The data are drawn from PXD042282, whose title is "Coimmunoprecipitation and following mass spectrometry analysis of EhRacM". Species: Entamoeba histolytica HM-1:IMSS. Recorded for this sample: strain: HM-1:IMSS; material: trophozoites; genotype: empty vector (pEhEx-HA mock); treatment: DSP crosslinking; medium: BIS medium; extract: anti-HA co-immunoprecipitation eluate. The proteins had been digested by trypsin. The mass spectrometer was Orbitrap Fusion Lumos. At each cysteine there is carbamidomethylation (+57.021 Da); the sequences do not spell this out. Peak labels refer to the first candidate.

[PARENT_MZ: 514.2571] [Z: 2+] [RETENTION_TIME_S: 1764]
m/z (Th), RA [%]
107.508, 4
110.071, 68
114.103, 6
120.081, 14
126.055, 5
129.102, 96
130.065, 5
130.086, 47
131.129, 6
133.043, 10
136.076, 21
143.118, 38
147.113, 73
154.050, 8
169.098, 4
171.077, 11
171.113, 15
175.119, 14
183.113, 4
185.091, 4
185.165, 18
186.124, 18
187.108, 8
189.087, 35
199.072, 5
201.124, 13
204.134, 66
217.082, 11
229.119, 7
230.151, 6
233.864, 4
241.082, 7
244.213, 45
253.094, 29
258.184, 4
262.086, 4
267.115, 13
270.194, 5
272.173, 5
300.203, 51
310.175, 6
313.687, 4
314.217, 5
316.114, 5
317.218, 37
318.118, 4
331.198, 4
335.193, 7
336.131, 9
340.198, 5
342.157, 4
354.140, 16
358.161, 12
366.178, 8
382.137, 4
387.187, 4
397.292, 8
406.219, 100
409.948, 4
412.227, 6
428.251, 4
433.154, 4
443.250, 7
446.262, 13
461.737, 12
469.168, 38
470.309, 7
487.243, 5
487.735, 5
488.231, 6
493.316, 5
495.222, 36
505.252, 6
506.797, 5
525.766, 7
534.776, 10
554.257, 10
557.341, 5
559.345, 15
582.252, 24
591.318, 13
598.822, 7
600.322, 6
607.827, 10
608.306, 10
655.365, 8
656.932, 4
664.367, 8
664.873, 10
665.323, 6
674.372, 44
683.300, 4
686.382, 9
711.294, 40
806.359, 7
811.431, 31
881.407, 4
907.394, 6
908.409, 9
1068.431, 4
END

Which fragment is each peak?
- immonium H, 110.071
- y1-H2O, 129.102
- y1-NH3, 130.086
- internal LG-CO, 143.118
- y1, 147.113
- internal LG, 171.113
- y2-H2O, 186.124
- y2-NH3, 187.108
- a2, 189.087
- b2-H2O, 199.072
- internal DI-CO, 201.124
- y2, 204.134
- b2, 217.082
- internal DI, 229.119
- internal HD, 253.094
- y3, 317.218
- b3-H2O, 336.131
- b3, 354.140
- internal DIE, 358.161
- internal HDI, 366.178
- internal EHD, 382.137
- y7²⁺, 406.219
- y4-H2O, 428.251
- y4, 446.262
- y8-H2O²⁺, 461.737
- b4, 469.168
- internal EHDI, 495.222
- precursor-H2O²⁺, 505.252
- a5, 554.257
- y5, 559.345
- b5, 582.252
- y6, 674.372
- a6, 683.300
- b6, 711.294
- y7, 811.431
- b8, 881.407

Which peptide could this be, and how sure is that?
SEHDIELGK
Reliability: 0.99
Other contenders: none

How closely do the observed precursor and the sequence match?
Theoretical m/z = 514.2564, thus error = +1.4 ppm.

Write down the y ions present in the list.
y1, y2, y3, y4, y5, y6 and y7.

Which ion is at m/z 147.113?
The peak at m/z 147.113 is y1: the last residue (K), charge 1+.